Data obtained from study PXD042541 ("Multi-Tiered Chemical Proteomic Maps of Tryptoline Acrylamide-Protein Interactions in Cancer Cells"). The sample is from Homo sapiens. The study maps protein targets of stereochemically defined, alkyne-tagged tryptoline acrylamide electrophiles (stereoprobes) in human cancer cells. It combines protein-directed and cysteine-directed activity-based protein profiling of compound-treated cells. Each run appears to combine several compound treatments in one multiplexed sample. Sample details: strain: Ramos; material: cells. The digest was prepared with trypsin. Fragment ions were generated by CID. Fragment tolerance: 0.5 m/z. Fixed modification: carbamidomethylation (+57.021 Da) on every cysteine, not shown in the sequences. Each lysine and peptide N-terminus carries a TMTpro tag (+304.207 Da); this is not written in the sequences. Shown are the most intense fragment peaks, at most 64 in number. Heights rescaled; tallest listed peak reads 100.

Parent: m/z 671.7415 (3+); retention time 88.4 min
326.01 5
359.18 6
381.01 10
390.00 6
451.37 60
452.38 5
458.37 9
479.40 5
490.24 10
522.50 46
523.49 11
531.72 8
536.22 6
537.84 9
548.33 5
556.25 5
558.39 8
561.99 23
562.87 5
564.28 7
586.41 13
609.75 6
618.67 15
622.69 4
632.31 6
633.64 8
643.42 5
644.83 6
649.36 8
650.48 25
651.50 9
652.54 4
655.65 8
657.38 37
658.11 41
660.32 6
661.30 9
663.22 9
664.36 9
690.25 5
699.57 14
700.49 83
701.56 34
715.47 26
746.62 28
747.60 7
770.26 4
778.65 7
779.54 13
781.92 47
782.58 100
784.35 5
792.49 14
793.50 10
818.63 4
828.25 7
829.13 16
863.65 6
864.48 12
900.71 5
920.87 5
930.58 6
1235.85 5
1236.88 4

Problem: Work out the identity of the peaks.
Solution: 451.37 (y1 +K), 522.50 (y2 +A), 650.48 (y3 +Q), 778.65 (y4 +Q), 657.38 (y9^2+), 490.24 (b2 +GQ), 700.49 (b4 +PL), 561.99 (b8^2+), 1235.85 (b9 +L), 618.67 (b9^2+), 746.62 (b11^2+ +QQ), 781.92 (b12^2+ +A), 779.54 (b5-H2O), 452.38 (y1 isotope), 523.49 (y2 isotope), 651.50 (y3 isotope), 701.56 (b4 isotope), 1236.88 (b9 isotope)

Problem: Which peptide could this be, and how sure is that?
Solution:
1. GQPLPPDLLQQAK (99%)

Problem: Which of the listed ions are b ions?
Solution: b2, b4, b8, b9, b11 and b12.

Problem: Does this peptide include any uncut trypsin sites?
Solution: None present.